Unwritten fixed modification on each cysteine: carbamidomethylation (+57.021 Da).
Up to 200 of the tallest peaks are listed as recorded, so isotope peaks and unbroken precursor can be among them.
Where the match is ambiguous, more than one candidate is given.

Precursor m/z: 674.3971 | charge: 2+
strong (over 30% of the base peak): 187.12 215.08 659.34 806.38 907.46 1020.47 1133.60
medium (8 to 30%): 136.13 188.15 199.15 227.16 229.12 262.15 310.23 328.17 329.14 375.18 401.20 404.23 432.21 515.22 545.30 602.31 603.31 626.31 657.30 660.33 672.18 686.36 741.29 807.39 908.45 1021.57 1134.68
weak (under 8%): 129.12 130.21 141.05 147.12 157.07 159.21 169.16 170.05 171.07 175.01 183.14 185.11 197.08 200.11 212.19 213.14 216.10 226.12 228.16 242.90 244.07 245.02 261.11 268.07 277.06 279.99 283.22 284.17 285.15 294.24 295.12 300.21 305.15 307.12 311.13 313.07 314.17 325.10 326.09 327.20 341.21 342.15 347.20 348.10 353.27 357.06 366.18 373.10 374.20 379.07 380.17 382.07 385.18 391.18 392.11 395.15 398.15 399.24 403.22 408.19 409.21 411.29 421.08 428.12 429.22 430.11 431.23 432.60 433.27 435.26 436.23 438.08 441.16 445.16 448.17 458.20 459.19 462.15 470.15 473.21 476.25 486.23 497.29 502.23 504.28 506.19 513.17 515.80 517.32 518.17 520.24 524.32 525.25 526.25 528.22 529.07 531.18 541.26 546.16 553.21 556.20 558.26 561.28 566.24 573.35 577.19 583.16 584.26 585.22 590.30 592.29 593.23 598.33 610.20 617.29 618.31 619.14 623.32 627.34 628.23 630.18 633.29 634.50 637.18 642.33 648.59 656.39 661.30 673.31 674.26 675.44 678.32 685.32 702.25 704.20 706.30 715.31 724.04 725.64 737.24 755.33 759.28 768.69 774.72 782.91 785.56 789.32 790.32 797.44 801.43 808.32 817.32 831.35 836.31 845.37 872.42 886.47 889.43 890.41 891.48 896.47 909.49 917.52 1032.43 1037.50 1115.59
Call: TILLTFGGLGLDK
Assignment confidence: very high
Matched intensity: 41%
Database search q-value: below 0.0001
Protein: Glycosyl transferase (Tery_4455, Q10WD2)
Protein positions: 210-222
Taxon: Trichodesmium erythraeum
Neutral mass: 1346.780 Da
Order not shown by the fragments: T1-I2
Fragment ions: 147.12 (y(1)) | 262.15 (y(2)) | 375.18 (y(3)) | 432.21 (y(4)) | 545.30 (y(5)) | 602.31 (y(6)) | 659.34 (y(7)) | 806.38 (y(8)) | 907.46 (y(9)) | 1020.47 (y(10)) | 1133.60 (y(11)) | 215.08 (b(2)) | 328.17 (b(3)) | 584.26 (y(6)-H2O) | 889.43 (y(9)-H2O) | 1115.59 (y(11)-H2O) | 197.08 (b(2)-H2O) | 310.23 (b(3)-H2O) | 524.32 (b(5)-H2O) | 187.12 (a(2)) | 300.21 (a(3)) | 546.16 (y(5) isotope) | 660.33 (y(7) isotope) | 807.39 (y(8) isotope) | 908.45 (y(9) isotope) | 1021.57 (y(10) isotope) | 1134.68 (y(11) isotope)

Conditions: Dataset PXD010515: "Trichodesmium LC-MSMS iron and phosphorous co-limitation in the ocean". The sample under study is from Trichodesmium erythraeum IMS101. Experimental condition: strain: IMS101. enzyme=trypsin. Acquired on Orbitrap Fusion. Fragment masses are of low resolution, good to about 0.5 m/z.